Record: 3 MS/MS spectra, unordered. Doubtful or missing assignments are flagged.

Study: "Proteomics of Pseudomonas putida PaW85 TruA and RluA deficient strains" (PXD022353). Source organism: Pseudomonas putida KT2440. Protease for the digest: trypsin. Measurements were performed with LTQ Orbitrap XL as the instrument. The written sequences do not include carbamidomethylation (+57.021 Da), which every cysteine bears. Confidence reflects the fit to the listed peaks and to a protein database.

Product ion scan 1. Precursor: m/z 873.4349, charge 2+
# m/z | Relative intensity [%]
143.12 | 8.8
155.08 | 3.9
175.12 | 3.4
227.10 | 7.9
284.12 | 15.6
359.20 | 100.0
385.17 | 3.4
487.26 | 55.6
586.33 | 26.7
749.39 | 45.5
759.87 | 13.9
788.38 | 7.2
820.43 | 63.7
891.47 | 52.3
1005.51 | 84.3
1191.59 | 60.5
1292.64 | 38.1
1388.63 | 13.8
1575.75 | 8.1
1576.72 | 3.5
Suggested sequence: AVGPETWNAAYVQPSR
ID confidence: 99%
Also possible: n/a
Labelled peaks:
  143.12 a2
  155.08 internal GP
  175.12 y1
  227.10 internal PE
  284.12 internal GPE
  359.20 y3
  385.17 internal GPET
  487.26 y4
  586.33 y5
  749.39 y6
  759.87 y13++
  788.38 y14++
  820.43 y7
  891.47 y8
  1005.51 y9
  1191.59 y10
  1292.64 y11
  1575.75 y14

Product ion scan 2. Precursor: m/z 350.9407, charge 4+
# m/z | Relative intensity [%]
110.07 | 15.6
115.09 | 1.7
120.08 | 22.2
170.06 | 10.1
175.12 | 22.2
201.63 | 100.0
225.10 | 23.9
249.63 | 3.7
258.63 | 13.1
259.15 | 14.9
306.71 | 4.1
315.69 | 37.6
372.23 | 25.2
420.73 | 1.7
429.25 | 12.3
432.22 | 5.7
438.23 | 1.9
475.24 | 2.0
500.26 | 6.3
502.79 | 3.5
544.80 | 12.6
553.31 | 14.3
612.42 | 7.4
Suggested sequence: ASHTFNLLDARR
ID confidence: 99%
Also possible: n/a
Labelled peaks:
  110.07 imm. H
  120.08 imm. F
  175.12 y1
  201.63 y3++
  225.10 internal SH
  259.15 y4++
  315.69 y5++
  372.23 y6++
  420.73 y7-NH3++
  429.25 y7++
  500.26 y4-NH3
  502.79 y8++
  544.80 y9-NH3++
  553.31 y9++

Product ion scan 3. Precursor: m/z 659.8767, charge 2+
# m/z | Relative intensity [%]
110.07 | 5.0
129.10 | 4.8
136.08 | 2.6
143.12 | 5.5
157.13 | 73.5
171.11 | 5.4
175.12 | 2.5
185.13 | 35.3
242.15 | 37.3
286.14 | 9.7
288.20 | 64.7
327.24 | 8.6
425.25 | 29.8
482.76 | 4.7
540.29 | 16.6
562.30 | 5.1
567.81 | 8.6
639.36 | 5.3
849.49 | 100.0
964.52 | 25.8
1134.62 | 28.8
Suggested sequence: AIGLDPLVHDIR
ID confidence: 50%
Also possible: AIGIDPLVHDIR 50%
Labelled peaks under the best match:
  110.07 imm. H
  143.12 internal IG-CO
  157.13 a2
  171.11 internal IG
  175.12 y1
  185.13 b2
  242.15 b3
  286.14 internal GLD
  288.20 y2
  425.25 y7++
  482.76 y8++
  540.29 y4
  562.30 internal PLVHD
  567.81 y10++
  639.36 y5
  849.49 y7
  964.52 y8
  1134.62 y10